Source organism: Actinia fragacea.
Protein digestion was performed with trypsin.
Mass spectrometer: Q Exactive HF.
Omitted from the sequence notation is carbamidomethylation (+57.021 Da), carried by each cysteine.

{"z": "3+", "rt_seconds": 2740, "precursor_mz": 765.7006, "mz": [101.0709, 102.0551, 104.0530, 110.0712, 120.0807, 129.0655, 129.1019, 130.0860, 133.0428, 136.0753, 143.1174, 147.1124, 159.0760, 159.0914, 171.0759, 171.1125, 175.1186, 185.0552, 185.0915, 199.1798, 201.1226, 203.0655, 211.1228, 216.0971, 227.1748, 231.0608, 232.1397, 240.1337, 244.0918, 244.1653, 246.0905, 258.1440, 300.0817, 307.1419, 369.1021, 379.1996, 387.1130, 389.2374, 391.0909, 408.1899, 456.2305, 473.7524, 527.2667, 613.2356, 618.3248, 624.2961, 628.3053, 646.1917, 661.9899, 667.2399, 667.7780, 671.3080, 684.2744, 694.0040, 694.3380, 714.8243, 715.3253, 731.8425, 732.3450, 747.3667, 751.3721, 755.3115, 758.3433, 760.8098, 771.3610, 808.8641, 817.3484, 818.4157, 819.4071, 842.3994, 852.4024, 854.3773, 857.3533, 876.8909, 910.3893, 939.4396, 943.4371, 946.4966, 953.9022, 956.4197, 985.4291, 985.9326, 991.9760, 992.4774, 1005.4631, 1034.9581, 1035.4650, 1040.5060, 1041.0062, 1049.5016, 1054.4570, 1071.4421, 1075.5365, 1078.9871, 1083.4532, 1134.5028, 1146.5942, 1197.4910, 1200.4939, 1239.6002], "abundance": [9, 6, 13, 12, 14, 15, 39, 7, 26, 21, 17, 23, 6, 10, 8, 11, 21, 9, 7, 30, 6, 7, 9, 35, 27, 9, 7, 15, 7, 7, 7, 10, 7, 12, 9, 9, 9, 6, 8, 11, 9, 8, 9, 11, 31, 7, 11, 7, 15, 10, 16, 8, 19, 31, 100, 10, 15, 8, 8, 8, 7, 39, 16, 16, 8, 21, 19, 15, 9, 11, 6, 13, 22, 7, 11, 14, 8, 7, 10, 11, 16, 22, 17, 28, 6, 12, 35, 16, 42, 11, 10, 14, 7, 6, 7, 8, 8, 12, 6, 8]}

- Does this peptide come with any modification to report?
  No, none.

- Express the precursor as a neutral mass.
  Multiplying (m/z − 1.00728) by 3 gives a neutral mass of 2294.080 Da.

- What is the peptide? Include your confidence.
  1. TNPPSVENFAYEKAEPITCK (confident)

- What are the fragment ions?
  147.11: y1, 307.14: y2, 408.19: y3, 618.32: y5, 747.37: y6, 946.50: y8, 473.75: y8++, 1075.54: y9, 991.98: y17++, 1040.51: y18++, 694.00: y18+++, 216.10: b2, 129.10: y1-H2O, 130.09: y1-NH3, 102.06: Imm-E, 120.08: Imm-F, 133.04: Imm-C(cam), 136.08: Imm-Y, 992.48: y17++ isotope